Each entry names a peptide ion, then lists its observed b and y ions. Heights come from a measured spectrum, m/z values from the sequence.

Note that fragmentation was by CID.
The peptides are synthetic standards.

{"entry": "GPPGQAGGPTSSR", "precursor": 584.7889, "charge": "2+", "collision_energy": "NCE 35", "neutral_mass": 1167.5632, "peak_mz": [252.134, 262.151, 309.156, 349.183, 437.214, 450.231, 508.251, 547.283, 556.278, 565.273, 604.305, 622.294, 661.326, 732.363, 820.395, 860.422, 907.427, 917.444, 994.459, 1014.496], "height": [4, 4, 5, 6, 19, 2, 97, 15, 17, 9, 22, 7, 63, 57, 3, 10, 3, 21, 3, 100], "annotation": ["b3", "y2", "b4", "y3", "b5", "y4", "b6", "y5", "y12^2", "b7", "y6", "b8", "y7", "y8", "b10", "y9", "b11", "y10", "b12", "y11"]}

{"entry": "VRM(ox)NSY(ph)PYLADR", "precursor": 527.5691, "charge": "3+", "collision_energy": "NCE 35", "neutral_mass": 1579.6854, "peak_mz": [175.119, 237.637, 256.177, 290.146, 302.647, 319.169, 361.183, 367.695, 403.212, 424.162, 472.688, 474.267, 489.210, 517.255, 554.220, 589.748, 604.287, 610.762, 637.330, 646.281, 663.265, 703.794, 734.383, 847.317, 977.413, 1107.433], "height": [8, 1, 1, 2, 3, 1, 19, 100, 3, 50, 8, 24, 15, 15, 9, 3, 7, 17, 10, 6, 2, 6, 79, 31, 1, 2], "annotation": ["y1", "y4^2", "b2", "y2", "b5^2", "y5^2", "y3", "y6^2", "b3", "b6^2", "b7^2", "y4", "y7^2", "b4", "b8^2", "y9^2", "b5", "b9^2", "y5", "b10^2", "y10^2", "b11^2", "y6", "b6", "y7", "b8"]}

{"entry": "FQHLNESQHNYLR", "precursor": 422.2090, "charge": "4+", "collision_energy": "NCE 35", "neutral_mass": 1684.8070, "peak_mz": [175.119, 263.642, 276.134, 283.158, 288.203, 306.491, 320.664, 351.688, 374.509, 385.185, 387.520, 413.193, 415.717, 428.701, 451.266, 459.233, 466.878, 470.901, 492.730, 513.587, 523.754, 526.277, 561.260, 565.309, 580.776, 618.281, 637.318, 640.320, 702.368], "height": [12, 4, 8, 4, 20, 8, 28, 28, 44, 16, 8, 92, 12, 4, 52, 68, 8, 100, 4, 48, 72, 12, 20, 60, 80, 8, 24, 8, 12], "annotation": ["y1", "b4^2", "b2", "y4^2", "y2", "y7^3", "b5^2", "y5^2", "b9^3", "b6^2", "y9^3", "b3", "y6^2", "b7^2", "y3", "y7^2", "b11^3", "y11^3", "b8^2", "y12^3", "y8^2", "b4", "b9^2", "y4", "y9^2", "b10^2", "y10^2", "b5", "y5"]}

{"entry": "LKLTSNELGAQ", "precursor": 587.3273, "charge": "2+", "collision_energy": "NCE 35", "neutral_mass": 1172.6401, "peak_mz": [218.114, 242.186, 275.135, 355.270, 388.219, 456.318, 478.774, 514.293, 517.262, 530.785, 543.350, 631.305, 657.393, 718.337, 786.436, 819.384, 899.520, 932.468, 956.541, 1027.578, 1060.563], "height": [7, 11, 15, 7, 19, 22, 3, 14, 10, 5, 14, 11, 11, 25, 26, 13, 56, 27, 19, 100, 1], "annotation": ["y2", "b2", "y3", "b3", "y4", "b4", "b9^2", "b10^2", "y5", "y10^2", "b5", "y6", "b6", "y7", "b7", "y8", "b8", "y9", "b9", "b10", "y10"]}